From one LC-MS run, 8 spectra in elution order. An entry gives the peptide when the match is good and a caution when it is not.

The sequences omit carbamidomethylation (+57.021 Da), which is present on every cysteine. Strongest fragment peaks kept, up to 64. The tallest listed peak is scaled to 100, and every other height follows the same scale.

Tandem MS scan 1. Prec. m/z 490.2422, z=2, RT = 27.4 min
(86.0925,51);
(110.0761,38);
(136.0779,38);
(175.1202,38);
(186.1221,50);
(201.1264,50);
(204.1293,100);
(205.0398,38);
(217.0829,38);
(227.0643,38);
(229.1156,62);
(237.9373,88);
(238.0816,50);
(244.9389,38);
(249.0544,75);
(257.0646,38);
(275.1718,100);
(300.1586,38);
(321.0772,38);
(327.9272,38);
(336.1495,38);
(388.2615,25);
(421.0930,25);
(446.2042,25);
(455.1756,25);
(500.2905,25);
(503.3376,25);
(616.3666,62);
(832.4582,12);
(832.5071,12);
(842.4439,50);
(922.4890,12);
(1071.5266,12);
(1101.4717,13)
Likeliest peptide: M(ox)TDLDLAGK (prob. 0.90)
Modifications: oxidation on M1 | Calculated mass: 978.4692 Da | Share of listed intensity explained: 28% | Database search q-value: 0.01
Fragment matches:
ion	m/z
y(2)	204.1293
y(3)	275.1718
y(4)	388.2615
y(6)	616.3666
y(8)	832.4582
y(4)-NH3^2	186.1221
int DLA	300.1586

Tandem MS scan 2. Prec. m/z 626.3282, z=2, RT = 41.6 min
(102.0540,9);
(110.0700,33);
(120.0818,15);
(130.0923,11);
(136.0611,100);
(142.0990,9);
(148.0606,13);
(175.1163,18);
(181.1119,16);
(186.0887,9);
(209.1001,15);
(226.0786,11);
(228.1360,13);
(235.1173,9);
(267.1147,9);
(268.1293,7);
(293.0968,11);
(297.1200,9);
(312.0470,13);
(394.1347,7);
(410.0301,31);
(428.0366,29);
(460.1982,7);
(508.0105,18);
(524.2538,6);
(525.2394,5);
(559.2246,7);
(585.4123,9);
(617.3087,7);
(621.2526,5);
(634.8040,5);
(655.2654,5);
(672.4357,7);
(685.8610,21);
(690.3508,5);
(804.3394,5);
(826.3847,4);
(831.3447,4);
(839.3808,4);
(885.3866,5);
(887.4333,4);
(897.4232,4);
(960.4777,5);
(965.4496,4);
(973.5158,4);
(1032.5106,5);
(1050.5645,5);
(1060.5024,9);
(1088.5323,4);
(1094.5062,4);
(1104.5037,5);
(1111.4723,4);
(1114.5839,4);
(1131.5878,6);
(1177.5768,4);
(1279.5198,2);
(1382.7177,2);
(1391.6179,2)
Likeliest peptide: no reliable match

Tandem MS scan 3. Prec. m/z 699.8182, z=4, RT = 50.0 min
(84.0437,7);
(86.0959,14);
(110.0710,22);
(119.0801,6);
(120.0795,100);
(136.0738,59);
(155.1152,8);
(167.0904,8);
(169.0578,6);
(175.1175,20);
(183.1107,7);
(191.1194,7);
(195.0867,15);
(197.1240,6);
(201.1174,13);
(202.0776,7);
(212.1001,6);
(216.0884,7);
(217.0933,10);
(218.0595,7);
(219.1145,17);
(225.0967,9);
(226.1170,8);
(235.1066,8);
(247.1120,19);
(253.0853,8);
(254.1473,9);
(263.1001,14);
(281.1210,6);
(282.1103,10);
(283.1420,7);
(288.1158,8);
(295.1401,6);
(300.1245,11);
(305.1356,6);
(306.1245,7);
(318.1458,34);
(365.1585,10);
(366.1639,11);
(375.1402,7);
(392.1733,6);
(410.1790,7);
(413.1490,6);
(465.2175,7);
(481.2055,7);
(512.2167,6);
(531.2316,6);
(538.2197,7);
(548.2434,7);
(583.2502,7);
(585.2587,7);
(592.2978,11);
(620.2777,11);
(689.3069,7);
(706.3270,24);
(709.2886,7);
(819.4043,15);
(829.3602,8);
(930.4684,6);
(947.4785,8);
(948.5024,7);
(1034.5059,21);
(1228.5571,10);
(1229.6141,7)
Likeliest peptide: M(ox)VAFSNYFFDTTQGHSQINGCTVR (prob. 0.90)
Modifications: oxidation on M1 | Calculated mass: 2795.2432 Da | Share of listed intensity explained: 68% | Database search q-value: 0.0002
Fragment matches:
ion	m/z
y(1)	175.1175
y(5)	592.2978
y(6)	706.3270
y(7)	819.4043
y(8)	947.4785
y(9)	1034.5059
y(11)	1228.5571
b(2)	247.1120
b(3)	318.1458
b(4)	465.2175
b(7)	829.3602
y(6)-NH3	689.3069
y(8)-NH3	930.4684
b(2)-CH4SO	183.1107
b(3)-CH4SO	254.1473
a(2)	219.1145
int GH-CO	167.0904
int GH	195.0867
int FS-H2O	217.0933
int GC	218.0595
int HS	225.0967
int FS	235.1066
int FD	263.1001
int FF	295.1401
int QGHS	410.1790
int FSNY	512.2167
Imm-Q-NH3	84.0437
Imm-L/I	86.0959
Imm-H	110.0710
Imm-F	120.0795
Imm-Y	136.0738

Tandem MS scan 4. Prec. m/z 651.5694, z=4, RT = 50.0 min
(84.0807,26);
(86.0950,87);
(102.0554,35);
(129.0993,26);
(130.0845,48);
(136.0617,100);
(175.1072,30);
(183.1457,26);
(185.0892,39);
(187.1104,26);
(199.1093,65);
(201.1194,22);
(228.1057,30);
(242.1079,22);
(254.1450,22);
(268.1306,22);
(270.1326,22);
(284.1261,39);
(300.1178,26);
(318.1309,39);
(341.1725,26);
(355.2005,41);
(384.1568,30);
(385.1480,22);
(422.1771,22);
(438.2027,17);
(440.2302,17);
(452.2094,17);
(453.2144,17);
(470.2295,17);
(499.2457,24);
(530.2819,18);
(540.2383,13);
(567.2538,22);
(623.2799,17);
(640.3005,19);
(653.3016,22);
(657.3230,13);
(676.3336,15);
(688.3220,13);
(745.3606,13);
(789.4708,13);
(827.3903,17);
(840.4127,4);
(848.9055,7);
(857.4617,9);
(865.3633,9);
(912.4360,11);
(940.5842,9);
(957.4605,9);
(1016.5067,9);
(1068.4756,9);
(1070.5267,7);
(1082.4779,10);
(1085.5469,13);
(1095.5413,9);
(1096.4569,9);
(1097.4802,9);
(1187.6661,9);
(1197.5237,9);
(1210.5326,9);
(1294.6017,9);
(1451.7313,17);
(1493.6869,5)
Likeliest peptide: unknown

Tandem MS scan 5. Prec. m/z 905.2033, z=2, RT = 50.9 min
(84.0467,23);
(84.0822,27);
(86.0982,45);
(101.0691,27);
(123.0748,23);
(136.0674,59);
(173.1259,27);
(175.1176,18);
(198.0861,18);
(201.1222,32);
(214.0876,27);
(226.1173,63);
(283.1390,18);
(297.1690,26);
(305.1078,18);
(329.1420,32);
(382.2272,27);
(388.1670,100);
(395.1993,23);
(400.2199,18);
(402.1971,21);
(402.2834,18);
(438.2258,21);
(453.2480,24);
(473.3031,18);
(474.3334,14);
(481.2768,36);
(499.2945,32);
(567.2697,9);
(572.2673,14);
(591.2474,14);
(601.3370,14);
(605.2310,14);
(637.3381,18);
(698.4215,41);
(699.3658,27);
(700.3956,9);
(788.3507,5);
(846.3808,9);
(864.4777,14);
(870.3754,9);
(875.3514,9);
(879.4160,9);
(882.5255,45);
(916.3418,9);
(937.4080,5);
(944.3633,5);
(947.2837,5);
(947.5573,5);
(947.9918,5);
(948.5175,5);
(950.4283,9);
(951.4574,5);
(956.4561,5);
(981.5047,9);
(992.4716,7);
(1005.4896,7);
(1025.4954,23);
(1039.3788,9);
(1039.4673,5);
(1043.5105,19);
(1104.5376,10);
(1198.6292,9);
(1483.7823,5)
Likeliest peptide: unassigned

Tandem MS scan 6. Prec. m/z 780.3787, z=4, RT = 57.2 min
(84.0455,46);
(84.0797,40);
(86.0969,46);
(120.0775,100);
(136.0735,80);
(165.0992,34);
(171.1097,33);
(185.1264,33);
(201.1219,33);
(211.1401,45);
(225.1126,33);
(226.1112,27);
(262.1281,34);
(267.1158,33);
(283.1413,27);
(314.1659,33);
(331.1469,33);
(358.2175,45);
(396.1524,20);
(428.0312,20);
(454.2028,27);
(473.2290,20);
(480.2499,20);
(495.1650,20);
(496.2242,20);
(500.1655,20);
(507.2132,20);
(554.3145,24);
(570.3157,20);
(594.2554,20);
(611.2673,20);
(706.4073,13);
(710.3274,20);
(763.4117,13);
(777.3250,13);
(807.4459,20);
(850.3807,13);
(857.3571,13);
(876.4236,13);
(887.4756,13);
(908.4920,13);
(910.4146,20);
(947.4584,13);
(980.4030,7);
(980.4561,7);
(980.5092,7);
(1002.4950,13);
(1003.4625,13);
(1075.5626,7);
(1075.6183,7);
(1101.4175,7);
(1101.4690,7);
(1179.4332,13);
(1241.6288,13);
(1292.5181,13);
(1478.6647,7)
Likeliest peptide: unassigned

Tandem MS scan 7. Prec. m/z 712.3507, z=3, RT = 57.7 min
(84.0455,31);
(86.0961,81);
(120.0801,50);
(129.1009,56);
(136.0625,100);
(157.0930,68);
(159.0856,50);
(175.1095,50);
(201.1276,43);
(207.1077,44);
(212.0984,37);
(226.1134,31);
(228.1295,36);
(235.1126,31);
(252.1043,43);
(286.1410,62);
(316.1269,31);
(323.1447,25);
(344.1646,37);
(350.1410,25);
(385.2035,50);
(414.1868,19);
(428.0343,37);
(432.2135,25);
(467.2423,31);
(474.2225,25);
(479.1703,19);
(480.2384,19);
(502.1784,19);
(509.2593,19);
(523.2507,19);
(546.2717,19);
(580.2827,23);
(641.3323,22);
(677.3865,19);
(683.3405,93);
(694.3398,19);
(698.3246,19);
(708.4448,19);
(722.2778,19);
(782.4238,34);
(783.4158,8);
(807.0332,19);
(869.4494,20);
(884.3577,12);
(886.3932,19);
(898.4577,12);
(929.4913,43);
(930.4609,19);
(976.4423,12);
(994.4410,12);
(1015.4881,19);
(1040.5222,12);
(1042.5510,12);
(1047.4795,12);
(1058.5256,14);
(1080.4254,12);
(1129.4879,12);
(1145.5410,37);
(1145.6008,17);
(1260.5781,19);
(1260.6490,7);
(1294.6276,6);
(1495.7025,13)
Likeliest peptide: no confident match

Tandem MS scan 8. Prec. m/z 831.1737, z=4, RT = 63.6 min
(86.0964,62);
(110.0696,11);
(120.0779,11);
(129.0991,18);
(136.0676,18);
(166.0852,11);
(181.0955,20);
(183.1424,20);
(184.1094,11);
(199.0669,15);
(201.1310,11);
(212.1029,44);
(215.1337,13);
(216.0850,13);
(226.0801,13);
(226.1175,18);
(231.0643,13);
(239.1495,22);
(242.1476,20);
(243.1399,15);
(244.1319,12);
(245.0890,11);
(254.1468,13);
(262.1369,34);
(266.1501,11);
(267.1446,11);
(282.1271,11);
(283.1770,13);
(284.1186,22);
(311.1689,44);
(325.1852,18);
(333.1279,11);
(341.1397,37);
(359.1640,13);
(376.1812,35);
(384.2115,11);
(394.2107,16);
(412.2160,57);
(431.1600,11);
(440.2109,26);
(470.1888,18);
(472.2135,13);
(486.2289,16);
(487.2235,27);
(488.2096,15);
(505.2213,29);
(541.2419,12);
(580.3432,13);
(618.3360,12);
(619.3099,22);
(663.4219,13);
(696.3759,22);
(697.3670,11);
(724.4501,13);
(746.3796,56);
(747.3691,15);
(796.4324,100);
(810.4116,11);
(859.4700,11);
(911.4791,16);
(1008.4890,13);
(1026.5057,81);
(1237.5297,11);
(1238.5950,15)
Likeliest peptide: DDVRPLNTDPNVLVM(ox)PADGVISQLGAIENDK (prob. 0.75); alternatively DDVRPLNTDPNVLVM(ox)PADGVISQLGAIEDNK (prob. 0.15)
Fragment matches for the leading candidate:
ion	m/z
y(2)	262.1369
y(3)	376.1812
y(4)	505.2213
y(5)	618.3360
y(7)	746.3796
y(8)	859.4700
b(2)	231.0643
b(4)	486.2289
b(6)	696.3759
b(7)	810.4116
b(8)	911.4791
b(9)	1026.5057
b(11)^2	619.3099
y(2)-H2O	244.1319
y(3)-NH3	359.1640
y(4)-H2O	487.2235
y(4)-NH3	488.2096
b(9)-H2O	1008.4890
int M(ox)PAD	431.1600
int IEND	472.2135
Imm-L/I	86.0964

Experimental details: Proteins were subjected to digestion with trypsin.